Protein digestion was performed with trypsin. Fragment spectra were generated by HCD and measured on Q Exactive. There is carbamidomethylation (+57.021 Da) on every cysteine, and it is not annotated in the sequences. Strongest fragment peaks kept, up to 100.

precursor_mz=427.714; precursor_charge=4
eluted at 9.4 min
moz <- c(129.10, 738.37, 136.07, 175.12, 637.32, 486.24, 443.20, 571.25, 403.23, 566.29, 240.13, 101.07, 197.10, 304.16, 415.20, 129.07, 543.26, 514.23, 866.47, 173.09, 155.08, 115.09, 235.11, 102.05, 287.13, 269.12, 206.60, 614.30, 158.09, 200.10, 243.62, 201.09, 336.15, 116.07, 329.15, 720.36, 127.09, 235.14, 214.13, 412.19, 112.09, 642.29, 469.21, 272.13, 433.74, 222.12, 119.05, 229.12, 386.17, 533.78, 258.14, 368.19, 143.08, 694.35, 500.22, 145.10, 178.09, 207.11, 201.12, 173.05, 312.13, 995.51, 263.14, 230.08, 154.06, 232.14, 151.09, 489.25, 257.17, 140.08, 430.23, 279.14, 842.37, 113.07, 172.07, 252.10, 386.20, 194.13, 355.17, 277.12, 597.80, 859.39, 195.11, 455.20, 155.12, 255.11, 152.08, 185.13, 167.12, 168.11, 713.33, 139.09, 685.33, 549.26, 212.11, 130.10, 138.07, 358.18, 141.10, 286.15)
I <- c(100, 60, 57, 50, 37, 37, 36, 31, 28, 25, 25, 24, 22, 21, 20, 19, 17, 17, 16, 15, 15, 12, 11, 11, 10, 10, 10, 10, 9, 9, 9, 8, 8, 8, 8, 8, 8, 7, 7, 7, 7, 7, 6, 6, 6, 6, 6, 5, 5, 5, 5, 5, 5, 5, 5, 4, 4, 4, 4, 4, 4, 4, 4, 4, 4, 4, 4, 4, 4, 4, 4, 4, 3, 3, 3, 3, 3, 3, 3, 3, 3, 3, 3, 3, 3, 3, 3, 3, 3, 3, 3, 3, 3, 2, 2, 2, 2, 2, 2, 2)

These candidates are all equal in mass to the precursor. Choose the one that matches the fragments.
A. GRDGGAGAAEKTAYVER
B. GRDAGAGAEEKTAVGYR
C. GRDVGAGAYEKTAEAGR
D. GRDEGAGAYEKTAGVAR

GRDGGAGAAEKTAYVER, labeled A. Matched b and y ions: 19 for A, 3 for B, 3 for C and 2 for D.

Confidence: secure, 99%
Peak identities: 101.07 -> internal GA-CO, 102.05 -> immonium E, 112.09 -> immonium R-NH3, 115.09 -> internal AA-CO, 129.07 -> internal GA, 136.07 -> immonium Y, 143.08 -> internal AA, 145.10 -> internal TA-CO, 155.08 -> internal TA-H2O, 158.09 -> y1-NH3, 173.05 -> internal DG, 173.09 -> internal TA, 175.12 -> y1, 197.10 -> b2-NH3, 200.10 -> internal AGA, 201.09 -> internal AE, 201.12 -> internal VE-CO, 214.13 -> b2, 229.12 -> internal VE, 230.08 -> internal DGG, 235.14 -> internal YV-CO, 240.13 -> internal EK-H2O, 258.14 -> internal EK, 263.14 -> internal YV, 272.13 -> internal RD, 277.12 -> b7-H2O 2+, 286.15 -> y2-H2O, 287.13 -> y2-NH3, 304.16 -> y2, 312.13 -> b3-NH3, 329.15 -> b3, 336.15 -> internal TAY, 358.18 -> a4, 386.17 -> b4, 386.20 -> y3-NH3, 403.23 -> y3, 415.20 -> a5, 430.23 -> internal AEKT, 433.74 -> y7 2+, 443.20 -> b5, 486.24 -> a6, 489.25 -> y8-H2O 2+, 514.23 -> b6, 533.78 -> y9 2+, 543.26 -> a7, 549.26 -> y4-NH3, 566.29 -> y4, 571.25 -> b7, 597.80 -> y11 2+, 614.30 -> a8, 637.32 -> y5, 642.29 -> b8, 685.33 -> a9, 713.33 -> b9, 720.36 -> y6-H2O, 738.37 -> y6, 842.37 -> b10, 866.47 -> y7, 995.51 -> y8